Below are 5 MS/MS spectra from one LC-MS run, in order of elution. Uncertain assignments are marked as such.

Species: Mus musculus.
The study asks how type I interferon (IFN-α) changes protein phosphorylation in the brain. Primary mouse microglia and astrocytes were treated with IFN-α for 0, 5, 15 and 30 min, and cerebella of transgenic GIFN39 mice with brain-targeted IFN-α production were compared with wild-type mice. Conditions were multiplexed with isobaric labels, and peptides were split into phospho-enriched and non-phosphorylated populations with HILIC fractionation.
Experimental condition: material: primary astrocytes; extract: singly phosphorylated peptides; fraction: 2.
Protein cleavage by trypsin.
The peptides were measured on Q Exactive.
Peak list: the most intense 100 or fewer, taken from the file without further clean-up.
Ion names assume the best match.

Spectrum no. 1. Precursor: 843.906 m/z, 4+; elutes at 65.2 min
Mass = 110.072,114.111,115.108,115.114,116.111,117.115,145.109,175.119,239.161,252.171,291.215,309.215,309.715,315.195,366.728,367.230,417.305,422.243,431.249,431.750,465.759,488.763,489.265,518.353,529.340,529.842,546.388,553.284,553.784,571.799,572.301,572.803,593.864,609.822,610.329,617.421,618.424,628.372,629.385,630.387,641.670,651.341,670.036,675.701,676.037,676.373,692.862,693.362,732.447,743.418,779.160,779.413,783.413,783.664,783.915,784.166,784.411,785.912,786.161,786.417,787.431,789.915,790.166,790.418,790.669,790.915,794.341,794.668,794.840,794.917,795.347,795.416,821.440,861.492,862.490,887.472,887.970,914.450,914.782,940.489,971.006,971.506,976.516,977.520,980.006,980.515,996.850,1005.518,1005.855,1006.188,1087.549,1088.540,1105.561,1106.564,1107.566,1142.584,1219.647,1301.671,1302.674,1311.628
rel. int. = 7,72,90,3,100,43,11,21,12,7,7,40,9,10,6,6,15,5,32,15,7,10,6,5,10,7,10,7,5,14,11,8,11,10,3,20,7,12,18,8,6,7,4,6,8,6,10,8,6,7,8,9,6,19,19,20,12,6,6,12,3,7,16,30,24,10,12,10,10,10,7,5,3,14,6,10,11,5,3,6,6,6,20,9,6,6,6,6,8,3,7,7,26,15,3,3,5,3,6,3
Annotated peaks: tag reporter at 114.11, tag reporter at 115.11, tag reporter at 115.11, tag reporter at 116.11, tag reporter at 117.12, intact tag at 145.11, y1 at 175.12, y4^2 at 309.22, y4^2 isotope at 309.72, b3^2 at 315.20, y5^2 at 366.73, y5^2 isotope at 367.23, b1 at 417.31, y6-H2O^2 at 422.24, y6^2 at 431.25, y6^2 isotope at 431.75, y7^2 at 488.76, y7^2 isotope at 489.27, y3 at 518.35, b6^2 at 529.34, b6^2 isotope at 529.84, y8^2 at 553.28, y8^2 isotope at 553.78, b7^2 at 593.86, y9^2 at 609.82, y9^2 isotope at 610.33, y4 at 617.42, y4 isotope at 618.42, b8-H3PO4^2 at 628.37, b3 at 629.39, b3 isotope at 630.39, y10-H3PO4^2 at 651.34, y5 at 732.45, b10-H3PO4^2 at 743.42, y6 at 861.49, y6 isotope at 862.49, b13-H3PO4^2 at 887.47, b13-H3PO4^2 isotope at 887.97, y7 at 976.52, y7 isotope at 977.52, y8-H2O at 1087.55, y8-NH3 at 1088.54, y8 at 1105.56, y8 isotope at 1106.56, y8 2nd isotope at 1107.57, y10-H3PO4 at 1301.67, y10-H3PO4 isotope at 1302.67
Peptide matches: {"[iTRAQ4plex]-K[iTRAQ4plex]PDGVK[iTRAQ4plex]ES[Phospho]TESSNTT[Phospho]IEDEDVK[iTRAQ4plex]AR isolated at M+1": "70%", "[iTRAQ4plex]-K[iTRAQ4plex]PDGVK[iTRAQ4plex]ES[Phospho]TESSNT[Phospho]TIEDEDVK[iTRAQ4plex]AR isolated at M+1": "10%", "[iTRAQ4plex]-K[iTRAQ4plex]PDGVK[iTRAQ4plex]ES[Phospho]TES[Phospho]SNTTIEDEDVK[iTRAQ4plex]AR isolated at M+1": "5%", "[iTRAQ4plex]-K[iTRAQ4plex]PDGVK[iTRAQ4plex]ES[Phospho]TESS[Phospho]NTTIEDEDVK[iTRAQ4plex]AR isolated at M+1": "5%"}
Positional isomers that this scan does not fully resolve.

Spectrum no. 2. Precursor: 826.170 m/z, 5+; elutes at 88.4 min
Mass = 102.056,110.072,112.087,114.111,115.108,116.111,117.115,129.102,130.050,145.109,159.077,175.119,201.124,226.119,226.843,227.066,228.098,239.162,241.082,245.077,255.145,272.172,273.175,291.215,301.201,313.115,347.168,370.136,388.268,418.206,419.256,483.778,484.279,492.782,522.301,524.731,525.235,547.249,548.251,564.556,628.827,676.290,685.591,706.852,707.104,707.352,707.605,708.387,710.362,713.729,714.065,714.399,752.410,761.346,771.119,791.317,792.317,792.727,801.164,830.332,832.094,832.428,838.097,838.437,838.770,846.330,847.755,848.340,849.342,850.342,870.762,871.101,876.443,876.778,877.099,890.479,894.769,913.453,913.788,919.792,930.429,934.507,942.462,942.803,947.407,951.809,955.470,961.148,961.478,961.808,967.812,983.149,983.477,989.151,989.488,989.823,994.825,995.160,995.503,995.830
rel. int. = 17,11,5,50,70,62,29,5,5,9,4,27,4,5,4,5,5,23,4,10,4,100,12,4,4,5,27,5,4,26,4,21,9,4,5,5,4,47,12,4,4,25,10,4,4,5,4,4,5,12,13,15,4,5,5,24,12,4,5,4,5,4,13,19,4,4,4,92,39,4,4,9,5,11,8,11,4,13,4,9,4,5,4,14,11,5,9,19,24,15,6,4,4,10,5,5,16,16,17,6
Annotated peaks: imm. E at 102.06, imm. R-NH3 at 112.09, tag reporter at 114.11, tag reporter at 115.11, tag reporter at 116.11, tag reporter at 117.12, intact tag at 145.11, internal TG at 159.08, y1 at 175.12, internal VT at 201.12, internal ED-H2O at 227.07, internal ED at 245.08, y2-NH3 at 255.15, y2 at 272.17, y2 isotope at 273.18, b2 at 347.17, b3 at 418.21, y7-H3PO4^2 at 419.26, y8-H3PO4^2 at 483.78, y8-H3PO4^2 isotope at 484.28, b4 at 547.25, b4 isotope at 548.25, b5 at 676.29, b6 at 791.32, b6 isotope at 792.32, b7-H2O at 830.33, b7 at 848.34, b7 isotope at 849.34, b7 2nd isotope at 850.34, y19^3 at 870.76, y19^3 isotope at 871.10, y14-H3PO4^2 at 890.48, b8 at 947.41
Peptide matches: {"[iTRAQ4plex]-SDAEEDGVTGS[Phospho]QDEEDSK[iTRAQ4plex]PK[iTRAQ4plex]AEEDEILNRS[Phospho]PR isolated at M+2": "40%", "[iTRAQ4plex]-SDAEEDGVTGSQDEEDS[Phospho]K[iTRAQ4plex]PK[iTRAQ4plex]AEEDEILNRS[Phospho]PR isolated at M+2": "30%", "[iTRAQ4plex]-SDAEEDGVT[Phospho]GSQDEEDSK[iTRAQ4plex]PK[iTRAQ4plex]AEEDEILNRS[Phospho]PR isolated at M+2": "15%"}
Positional isomers that this scan does not fully resolve.

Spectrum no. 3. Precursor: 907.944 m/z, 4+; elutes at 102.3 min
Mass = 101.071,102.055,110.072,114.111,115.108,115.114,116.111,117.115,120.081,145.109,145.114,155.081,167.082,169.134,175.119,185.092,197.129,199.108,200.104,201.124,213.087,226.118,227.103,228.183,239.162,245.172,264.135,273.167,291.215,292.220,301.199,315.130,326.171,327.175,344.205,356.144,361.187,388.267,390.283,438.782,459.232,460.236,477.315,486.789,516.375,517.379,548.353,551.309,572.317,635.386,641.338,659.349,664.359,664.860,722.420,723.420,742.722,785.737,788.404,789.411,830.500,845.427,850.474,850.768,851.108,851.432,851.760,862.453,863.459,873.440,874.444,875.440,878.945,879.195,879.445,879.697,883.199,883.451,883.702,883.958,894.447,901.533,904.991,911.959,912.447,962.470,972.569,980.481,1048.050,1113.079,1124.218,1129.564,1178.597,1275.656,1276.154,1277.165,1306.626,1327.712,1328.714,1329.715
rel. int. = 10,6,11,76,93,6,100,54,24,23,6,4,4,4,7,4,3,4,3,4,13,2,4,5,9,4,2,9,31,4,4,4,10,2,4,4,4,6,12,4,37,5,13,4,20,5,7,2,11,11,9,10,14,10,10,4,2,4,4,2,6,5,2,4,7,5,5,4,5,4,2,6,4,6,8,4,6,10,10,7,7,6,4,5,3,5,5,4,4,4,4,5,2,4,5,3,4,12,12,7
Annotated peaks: imm. Q at 101.07, imm. E at 102.06, tag reporter at 114.11, tag reporter at 115.11, tag reporter at 115.11, tag reporter at 116.11, tag reporter at 117.12, imm. F at 120.08, intact tag at 145.11, internal SP-H2O at 167.08, internal PV-CO at 169.13, internal SP at 185.09, internal PV at 197.13, internal LS at 201.12, y3^2 at 239.16, a1 at 245.17, b1 at 273.17, y1 at 291.22, y1 isotope at 292.22, internal PVE at 326.17, internal PVE isotope at 327.18, b2 at 344.21, y2 at 390.28, b3 at 459.23, b3 isotope at 460.24, y3 at 477.32, y4 at 548.35, b4 at 572.32, y5 at 635.39, b5-H2O at 641.34, b5 at 659.35, y6 at 722.42, y6 isotope at 723.42, b6-H2O at 788.40, b6-H2O isotope at 789.41, y7 at 850.47, b7-H2O at 875.44, prec-H3PO4^4 at 883.20, prec-H3PO4^4 isotope at 883.45, prec-H3PO4^4 2nd isotope at 883.70, prec-H3PO4^4 3rd isotope at 883.96, b14^2 at 911.96, y20^3 at 912.45, b8-H2O at 962.47, b8 at 980.48, y16-H3PO4^2 at 1113.08, y19-H3PO4^2 at 1275.66, y19-H3PO4^2 isotope at 1276.15, y11-H3PO4 at 1306.63
Peptide matches: {"[iTRAQ4plex]-QADLSFSSPVEMK[iTRAQ4plex]NEK[iTRAQ4plex]S[Phospho]EEEQSSASVK[iTRAQ4plex] isolated at M+1": "65%", "[iTRAQ4plex]-QADLSFSSPVEMK[iTRAQ4plex]N[Deamidated]EK[iTRAQ4plex]S[Phospho]EEEQSSASVK[iTRAQ4plex]": "30%"}
Either deamidation, or the instrument picked a heavier isotope.

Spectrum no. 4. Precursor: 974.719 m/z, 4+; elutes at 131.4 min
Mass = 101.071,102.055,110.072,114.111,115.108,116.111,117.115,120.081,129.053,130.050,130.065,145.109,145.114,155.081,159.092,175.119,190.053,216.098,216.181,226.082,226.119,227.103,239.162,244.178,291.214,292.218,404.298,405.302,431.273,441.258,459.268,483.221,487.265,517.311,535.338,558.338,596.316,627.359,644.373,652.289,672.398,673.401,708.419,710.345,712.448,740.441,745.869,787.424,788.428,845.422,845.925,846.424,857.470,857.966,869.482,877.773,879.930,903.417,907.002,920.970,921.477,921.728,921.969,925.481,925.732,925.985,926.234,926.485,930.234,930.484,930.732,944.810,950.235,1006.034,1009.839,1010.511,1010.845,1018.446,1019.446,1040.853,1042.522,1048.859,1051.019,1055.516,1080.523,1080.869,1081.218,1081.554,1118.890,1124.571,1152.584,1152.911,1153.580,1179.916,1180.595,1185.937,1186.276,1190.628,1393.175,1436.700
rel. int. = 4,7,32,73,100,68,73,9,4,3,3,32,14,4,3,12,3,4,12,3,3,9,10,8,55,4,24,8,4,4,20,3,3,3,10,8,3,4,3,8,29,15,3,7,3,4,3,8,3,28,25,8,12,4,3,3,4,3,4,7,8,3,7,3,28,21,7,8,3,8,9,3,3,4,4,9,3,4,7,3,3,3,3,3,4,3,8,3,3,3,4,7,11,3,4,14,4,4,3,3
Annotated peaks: imm. Q at 101.07, imm. E at 102.06, imm. H at 110.07, tag reporter at 114.11, tag reporter at 115.11, tag reporter at 116.11, tag reporter at 117.12, intact tag at 145.11, internal SQ at 216.10, a1 at 216.18, b1 at 244.18, y1 at 291.21, y1 isotope at 292.22, y2 at 404.30, y2 isotope at 405.30, a3 at 431.27, b3-H2O at 441.26, b3 at 459.27, y3 at 535.34, b4 at 558.34, b5-H3PO4 at 627.36, internal LEK[iTRAQ4plex]E at 644.37, y4 at 672.40, y4 isotope at 673.40, b6-H3PO4 at 740.44, y5 at 787.42, y5 isotope at 788.43, y12^2 at 845.42, y12^2 isotope at 845.93, y12^2 2nd isotope at 846.42, b13-H3PO4^2 at 857.47, b13-H3PO4^2 isotope at 857.97, b7-H3PO4 at 869.48, y13-H3PO4^2 at 879.93, b14-H3PO4^2 at 907.00
Peptide matches: {"[iTRAQ4plex]-VSQVS[Phospho]LESLEK[iTRAQ4plex]ENVQS[Phospho]PRYLEEDDHMIK[iTRAQ4plex] isolated at M+1": "95%"}
Mods: an iTRAQ 4-plex tag on the N-terminus, phosphorylation on S5, an iTRAQ 4-plex tag on K11, phosphorylation on S16 and an iTRAQ 4-plex tag on K28
Intensity explained: 66%

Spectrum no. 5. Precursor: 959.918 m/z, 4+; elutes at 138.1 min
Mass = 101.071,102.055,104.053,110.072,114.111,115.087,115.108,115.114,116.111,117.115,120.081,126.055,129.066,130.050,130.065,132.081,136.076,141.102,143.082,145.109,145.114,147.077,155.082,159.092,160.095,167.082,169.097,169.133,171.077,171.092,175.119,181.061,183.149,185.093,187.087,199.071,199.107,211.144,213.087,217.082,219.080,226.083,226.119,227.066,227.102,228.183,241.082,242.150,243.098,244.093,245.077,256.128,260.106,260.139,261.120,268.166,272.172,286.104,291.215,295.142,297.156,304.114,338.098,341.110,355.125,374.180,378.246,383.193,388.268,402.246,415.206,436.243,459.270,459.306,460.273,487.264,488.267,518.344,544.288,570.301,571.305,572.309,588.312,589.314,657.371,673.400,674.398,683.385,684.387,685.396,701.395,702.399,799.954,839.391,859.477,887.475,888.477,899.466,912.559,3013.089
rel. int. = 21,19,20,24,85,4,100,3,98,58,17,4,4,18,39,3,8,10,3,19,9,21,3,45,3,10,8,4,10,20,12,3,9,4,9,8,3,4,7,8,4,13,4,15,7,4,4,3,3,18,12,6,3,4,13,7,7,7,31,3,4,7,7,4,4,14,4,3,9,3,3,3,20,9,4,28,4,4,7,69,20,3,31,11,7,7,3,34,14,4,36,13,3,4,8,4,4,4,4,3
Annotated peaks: imm. Q at 101.07, imm. E at 102.06, imm. M at 104.05, tag reporter at 114.11, tag reporter at 115.11, tag reporter at 115.11, tag reporter at 116.11, tag reporter at 117.12, y1-H2O at 129.07, y1-NH3 at 130.05, intact tag at 145.11, y1 at 147.08, imm. W at 159.09, imm. W isotope at 160.10, y2-NH3 at 244.09, b1 at 260.14, y2 at 261.12, b2 at 374.18, a3 at 459.27, a3 isotope at 460.27, b3 at 487.26, b3 isotope at 488.27, b4-H2O at 570.30, b4-H2O isotope at 571.31, b4-H2O 2nd isotope at 572.31, b4 at 588.31, b4 isotope at 589.31, a5 at 673.40, a5 isotope at 674.40, b5-H2O at 683.39, b5-H2O isotope at 684.39, b5-H2O 2nd isotope at 685.40, b5 at 701.40, b5 isotope at 702.40, a6 at 859.48, b6 at 887.48, b6 isotope at 888.48
Peptide matches: {"[iTRAQ4plex]-DNLTLWTS[Phospho]DM[Oxidation]QGDGEEQNK[iTRAQ4plex]EALQDVEDENQ isolated at M+1": "50%", "[iTRAQ4plex]-DNLTLWT[Phospho]SDM[Oxidation]QGDGEEQNK[iTRAQ4plex]EALQDVEDENQ isolated at M+1": "30%"}
Positional isomers that this scan does not fully resolve.